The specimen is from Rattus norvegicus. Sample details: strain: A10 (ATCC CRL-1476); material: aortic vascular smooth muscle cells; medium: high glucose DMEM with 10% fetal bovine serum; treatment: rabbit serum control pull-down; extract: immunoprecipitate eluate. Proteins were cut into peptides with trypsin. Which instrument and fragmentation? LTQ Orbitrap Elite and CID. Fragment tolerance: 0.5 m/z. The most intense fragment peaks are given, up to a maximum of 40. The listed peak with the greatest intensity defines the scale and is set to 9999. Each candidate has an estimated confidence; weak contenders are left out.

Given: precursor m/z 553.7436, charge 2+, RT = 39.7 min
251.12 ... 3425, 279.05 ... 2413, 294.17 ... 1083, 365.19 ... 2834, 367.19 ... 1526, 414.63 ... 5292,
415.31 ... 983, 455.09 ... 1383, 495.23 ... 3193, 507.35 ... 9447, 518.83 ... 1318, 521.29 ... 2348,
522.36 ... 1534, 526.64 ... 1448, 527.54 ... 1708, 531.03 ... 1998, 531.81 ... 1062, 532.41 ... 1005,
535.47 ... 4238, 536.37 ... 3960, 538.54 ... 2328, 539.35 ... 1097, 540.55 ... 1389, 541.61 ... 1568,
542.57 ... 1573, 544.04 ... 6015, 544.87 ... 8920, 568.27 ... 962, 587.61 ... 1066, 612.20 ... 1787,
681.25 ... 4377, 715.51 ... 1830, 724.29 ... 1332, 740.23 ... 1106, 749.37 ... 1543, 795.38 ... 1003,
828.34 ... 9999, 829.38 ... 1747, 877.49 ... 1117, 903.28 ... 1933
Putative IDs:
1) DYFE[+57.0215]QYGK (prob. 0.90)
Mods: carbamidomethylation on E4 | Calculated monoisotopic mass: 1105.4716 Da | Precursor mass error: +0.9 ppm | Share of listed intensity explained: 44% | Cleavages seen: 5 of 7 | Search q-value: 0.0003 | From protein: Heterogeneous nuclear ribonucleoprotein A1 (Hnrnpa1, P04256) | Organism: Rattus norvegicus | Order taken from the database: D1-Y2, G7-K8
Fragment ions:
251.12 ... 3425 <a2>, 279.05 ... 2413 <b2>, 294.17 ... 1083 <n/a>, 365.19 ... 2834 <n/a>, 367.19 ... 1526 <y3>, 414.63 ... 5292 <y6²⁺>,
415.31 ... 983 <n/a>, 455.09 ... 1383 <n/a>, 495.23 ... 3193 <y4>, 507.35 ... 9447 <n/a>, 518.83 ... 1318 <n/a>, 521.29 ... 2348 <n/a>,
522.36 ... 1534 <n/a>, 526.64 ... 1448 <n/a>, 527.54 ... 1708 <n/a>, 531.03 ... 1998 <n/a>, 531.81 ... 1062 <n/a>, 532.41 ... 1005 <n/a>,
535.47 ... 4238 <n/a>, 536.37 ... 3960 <n/a>, 538.54 ... 2328 <n/a>, 539.35 ... 1097 <n/a>, 540.55 ... 1389 <n/a>, 541.61 ... 1568 <n/a>,
542.57 ... 1573 <n/a>, 544.04 ... 6015 <n/a>, 544.87 ... 8920 <precursor-H2O²⁺>, 568.27 ... 962 <n/a>, 587.61 ... 1066 <n/a>, 612.20 ... 1787 <b4>,
681.25 ... 4377 <y5>, 715.51 ... 1830 <n/a>, 724.29 ... 1332 <n/a>, 740.23 ... 1106 <b5>, 749.37 ... 1543 <n/a>, 795.38 ... 1003 <n/a>,
828.34 ... 9999 <y6>, 829.38 ... 1747 <y6 iso1>, 877.49 ... 1117 <n/a>, 903.28 ... 1933 <b6>